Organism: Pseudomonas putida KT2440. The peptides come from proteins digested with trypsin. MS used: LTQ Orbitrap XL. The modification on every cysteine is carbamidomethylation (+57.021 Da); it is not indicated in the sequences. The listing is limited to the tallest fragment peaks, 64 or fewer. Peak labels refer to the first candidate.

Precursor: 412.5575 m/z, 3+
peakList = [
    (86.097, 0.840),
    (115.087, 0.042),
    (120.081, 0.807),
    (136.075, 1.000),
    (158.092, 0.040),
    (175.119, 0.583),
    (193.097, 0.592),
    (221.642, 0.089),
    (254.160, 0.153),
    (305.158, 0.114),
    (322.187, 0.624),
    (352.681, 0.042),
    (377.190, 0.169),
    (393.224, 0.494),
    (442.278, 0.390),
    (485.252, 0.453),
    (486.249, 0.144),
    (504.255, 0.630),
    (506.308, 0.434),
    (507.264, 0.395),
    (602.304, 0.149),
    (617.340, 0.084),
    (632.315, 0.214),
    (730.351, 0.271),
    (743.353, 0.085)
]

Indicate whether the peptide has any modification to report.
No modifications to list.

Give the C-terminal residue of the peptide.
Arginine, R.

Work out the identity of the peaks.
86.097 is imm(L/I); 120.081 is imm(F); 158.092 is y1-NH3; 175.119 is y1; 305.158 is y2-NH3; 322.187 is y2; 393.224 is y3; 486.249 is b4-H2O; 504.255 is b4; 506.308 is y4; 617.340 is y5-H2O; 730.351 is b6

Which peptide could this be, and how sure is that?
#1 ARFEPELAFR, 99%
Probable second peptide in the scan: GYRPQFYFR (3+), giving 377.190 is b3; 485.252 is y3; 602.304 is b5; 632.315 is y4